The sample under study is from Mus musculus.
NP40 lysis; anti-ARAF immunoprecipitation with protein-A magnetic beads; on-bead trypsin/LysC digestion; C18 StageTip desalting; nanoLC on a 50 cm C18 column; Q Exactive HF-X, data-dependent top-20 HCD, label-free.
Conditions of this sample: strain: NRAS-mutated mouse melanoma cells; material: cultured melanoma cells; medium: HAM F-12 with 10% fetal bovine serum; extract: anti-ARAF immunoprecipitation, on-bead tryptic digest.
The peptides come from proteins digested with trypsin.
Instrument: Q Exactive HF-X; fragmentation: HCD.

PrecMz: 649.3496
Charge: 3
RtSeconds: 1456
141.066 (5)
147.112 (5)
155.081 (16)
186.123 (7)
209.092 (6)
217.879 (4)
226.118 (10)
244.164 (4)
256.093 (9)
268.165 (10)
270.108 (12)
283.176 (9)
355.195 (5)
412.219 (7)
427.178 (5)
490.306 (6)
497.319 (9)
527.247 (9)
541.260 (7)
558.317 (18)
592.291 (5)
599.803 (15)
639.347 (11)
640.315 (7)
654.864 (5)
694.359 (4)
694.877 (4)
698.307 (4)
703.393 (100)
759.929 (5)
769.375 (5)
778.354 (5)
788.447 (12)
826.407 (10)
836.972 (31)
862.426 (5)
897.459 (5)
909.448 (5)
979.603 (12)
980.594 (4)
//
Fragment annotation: 147.112 [y1] | 497.319 [y4] | 979.603 [y8] | 490.306 [y8²⁺] | 654.864 [y11²⁺] | 703.393 [y12²⁺] | 759.929 [y13²⁺] | 788.447 [y14²⁺] | 836.972 [y15²⁺] | 558.317 [y15³⁺] | 541.260 [b6] | 694.877 [y12-NH3²⁺] | 141.066 [b2-H2O] | 256.093 [b3-H2O] | 155.081 [PG internal] | 268.165 [PGL internal] | 270.108 [DPG internal] | 355.195 [EPK internal] | 427.178 [PAEE internal]
Best match: ASDPGLPAEEPKEKPPRK
Probability correct: 0.90
Other candidates: none
Modifications: none
Elemental formula: C85H140N24O28
Monoisotopic mass: 1945.0269 Da
Error: +0.0 ppm
Explained intensity: 67%
Backbone bonds with an ion: 8 of 17
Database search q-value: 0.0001
From protein: Multifunctional protein CAD (Cad, B2RQC6)
Residues: 1858-1875
Observed mass: 1945.027 Da
Residues whose order the peaks leave open: A1-D3, A8-E10, P11-K14, P15-R17